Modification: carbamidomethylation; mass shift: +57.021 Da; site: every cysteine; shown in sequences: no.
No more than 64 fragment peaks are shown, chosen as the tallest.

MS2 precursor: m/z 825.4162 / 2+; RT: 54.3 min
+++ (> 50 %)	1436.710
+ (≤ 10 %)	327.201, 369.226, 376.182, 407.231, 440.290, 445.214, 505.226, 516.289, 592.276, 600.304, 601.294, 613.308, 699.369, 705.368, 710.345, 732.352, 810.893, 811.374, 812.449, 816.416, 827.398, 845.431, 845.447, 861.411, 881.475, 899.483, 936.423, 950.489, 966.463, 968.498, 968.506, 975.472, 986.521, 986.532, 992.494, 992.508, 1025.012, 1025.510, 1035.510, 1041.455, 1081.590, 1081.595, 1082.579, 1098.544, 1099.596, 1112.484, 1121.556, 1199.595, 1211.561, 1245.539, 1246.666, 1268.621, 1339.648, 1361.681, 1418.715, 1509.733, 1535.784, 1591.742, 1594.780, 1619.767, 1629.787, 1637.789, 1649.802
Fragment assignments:
* 376.182 = y3
* 505.226 = y4
* 592.276 = int PAFEF
* 600.304 = y5-H2O
* 601.294 = y5-NH3
* 710.345 = y12-NH3 2+
* 732.352 = y6
* 816.416 = prec-H2O 2+
* 845.431 = y7
* 975.472 = y8-NH3
* 992.508 = y8
* 1121.556 = y9
* 1268.621 = y10
* 1339.648 = y11
* 1418.715 = y12-H2O
* 1436.710 = y12
* 1535.784 = y13
Ranked matches:
- NVPAFEFLNLENDK | 0.99
Elemental formula: C75H112N18O24; Calculated monoisotopic mass: 1648.8097 Da; Precursor error: +4.9 ppm; Bonds covered: 10 of 13; Protein match: Methionine--tRNA ligase (metG, A0A3M7LAG3); Residues: 320-333; Measured neutral mass: 1648.818 Da
Looks chimeric with: KENDLVISSIFVNPTQFNNVDDLEKYPR (4+, m/z 824.42): b6 699.369, b7 812.449, b8 899.483, b9 986.521, y8 1035.510, b10 1099.596, b11 1246.666, y12 1509.733, y13 1637.789

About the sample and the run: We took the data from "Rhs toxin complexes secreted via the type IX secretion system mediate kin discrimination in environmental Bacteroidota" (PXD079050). Sample: Chryseobacterium nematophagum. Recorded for this sample: material: culture supernatant (secreted proteins); time: overnight culture; extract: TCA precipitation. Enzyme used for proteolysis: trypsin. MS used: timsTOF HT.